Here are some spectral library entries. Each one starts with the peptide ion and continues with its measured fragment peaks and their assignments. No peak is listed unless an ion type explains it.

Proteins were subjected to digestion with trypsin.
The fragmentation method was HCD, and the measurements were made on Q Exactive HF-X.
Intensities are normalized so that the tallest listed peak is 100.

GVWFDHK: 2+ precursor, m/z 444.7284
[110.0732,10] <immonium H>
[120.0829,13] <immonium F>
[129.1044,100] <a2>
[130.0885,15] <y1-NH3>
[147.1151,25] <y1>
[157.0997,10] <b2>
[159.0941,28] <immonium W>
[266.1642,6] <y2-H2O>
[284.1758,13] <y2>
[358.1690,11] <y5-NH3++>
[366.6805,5] <y5++>
[399.2051,6] <y3>
[546.2714,10] <y4>
[714.3448,4] <y5-H2O>
[732.3566,19] <y5>
Conf.: firm